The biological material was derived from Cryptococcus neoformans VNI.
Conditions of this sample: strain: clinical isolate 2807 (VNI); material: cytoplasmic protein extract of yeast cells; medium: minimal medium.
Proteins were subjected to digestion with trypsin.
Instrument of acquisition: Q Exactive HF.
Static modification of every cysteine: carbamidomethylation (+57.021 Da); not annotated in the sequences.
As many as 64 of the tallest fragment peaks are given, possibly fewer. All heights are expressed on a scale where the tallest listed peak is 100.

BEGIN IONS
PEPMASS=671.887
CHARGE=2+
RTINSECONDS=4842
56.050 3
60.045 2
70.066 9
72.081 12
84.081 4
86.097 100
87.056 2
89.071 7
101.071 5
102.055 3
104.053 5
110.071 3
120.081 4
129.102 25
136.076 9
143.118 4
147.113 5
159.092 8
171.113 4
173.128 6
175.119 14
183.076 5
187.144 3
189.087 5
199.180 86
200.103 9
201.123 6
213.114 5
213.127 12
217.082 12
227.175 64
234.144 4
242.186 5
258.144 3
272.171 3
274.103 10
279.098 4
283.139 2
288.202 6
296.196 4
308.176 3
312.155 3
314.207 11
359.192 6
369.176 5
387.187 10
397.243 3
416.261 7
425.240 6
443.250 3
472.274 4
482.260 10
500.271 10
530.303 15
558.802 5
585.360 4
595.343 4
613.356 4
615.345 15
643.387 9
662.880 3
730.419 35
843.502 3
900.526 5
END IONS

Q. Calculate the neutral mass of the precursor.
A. 1341.759 Da. Working: subtract the proton mass 1.00728 from the m/z, then multiply by 2.

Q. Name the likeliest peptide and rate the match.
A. ILSEGISLNQIR
Match confidence: confident

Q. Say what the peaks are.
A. immonium S (60.045); immonium L/I (86.097); immonium N (87.056); immonium Q (101.071); immonium E (102.055); int. GI-CO (143.118); int. GI (171.113); int. LS-CO (173.128); y1 (175.119); int. SE-CO (189.087); a2 (199.180); int. LS (201.123); int. SE (217.082); b2 (227.175); int. GIS (258.144); int. SEG (274.103); y2 (288.202); b3-H2O (296.196); b3 (314.207); int. LSEG (387.187); y3 (416.261); b4-H2O (425.240); b4 (443.250); a5 (472.274); b5-H2O (482.260); b5 (500.271); y4 (530.303); y10(2+) (558.802); a6 (585.360); b6-H2O (595.343); b6 (613.356); y11(2+) (615.345); y5 (643.387); parent-H2O(2+) (662.880); y6 (730.419); y7 (843.502); y8 (900.526)

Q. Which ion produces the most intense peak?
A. mz=86.097; ion=immonium L/I; description=the immonium ion of leucine or isoleucine